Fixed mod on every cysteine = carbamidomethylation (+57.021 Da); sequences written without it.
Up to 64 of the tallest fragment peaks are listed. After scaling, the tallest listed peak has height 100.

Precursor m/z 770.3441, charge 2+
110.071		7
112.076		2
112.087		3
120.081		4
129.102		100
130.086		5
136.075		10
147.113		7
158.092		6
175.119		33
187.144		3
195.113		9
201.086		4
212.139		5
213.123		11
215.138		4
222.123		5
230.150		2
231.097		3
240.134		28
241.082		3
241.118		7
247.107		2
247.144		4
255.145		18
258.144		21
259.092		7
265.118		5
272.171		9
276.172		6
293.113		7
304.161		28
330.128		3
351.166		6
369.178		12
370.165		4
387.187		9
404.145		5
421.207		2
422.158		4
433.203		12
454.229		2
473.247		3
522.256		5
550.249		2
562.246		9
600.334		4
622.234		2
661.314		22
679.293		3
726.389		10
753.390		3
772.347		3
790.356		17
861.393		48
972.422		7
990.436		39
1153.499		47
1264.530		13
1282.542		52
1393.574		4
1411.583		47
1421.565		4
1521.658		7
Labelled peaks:
y10	1282.54
y7	861.39
y11	1411.58
y9	1153.50
y8	990.44
y1	175.12
y2	304.16
b2-H2O	240.13
y5	661.31
b2	258.14
y6	790.36
y10-H2O	1264.53
b3-H2O	369.18
y3	433.20
immonium Y	136.08
b3	387.19
y4	562.25
int EE	259.09
y8-H2O	972.42
b2-NH3	241.12
int EY	293.11
y1-NH3	158.09
a4	522.26
int EY-CO	265.12
int EEY-H2O	404.15
y11-H2O	1393.57
int EEY	422.16
int EA	201.09
y6-H2O	772.35
int EE-H2O	241.08
b5	679.29
immonium R-NH3	112.09
int EAE	330.13
int EE-CO	231.10
b4	550.25
a2	230.15
Best candidate: KEEYEAEVEEER, high
PTMs: none; Elemental formula: C64H98N16O28; Backbone bonds with an ion: 11 of 11; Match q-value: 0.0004; Precursor neutral mass: 1538.674 Da; Residues whose order the peaks leave open: none

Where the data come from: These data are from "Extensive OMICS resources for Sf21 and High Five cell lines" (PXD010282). The study covers Spodoptera frugiperda and Trichoplusia ni. Sample details: strain: Sf21; material: cells; extract: tryptic peptides, high pH reversed-phase prefractionated; method: MaxQuant Andromeda peak list, HCD FTMS. The enzyme used for digestion was trypsin. The peak lists were processed by MaxQuant, which moves fragments of known charge to their 1+ m/z.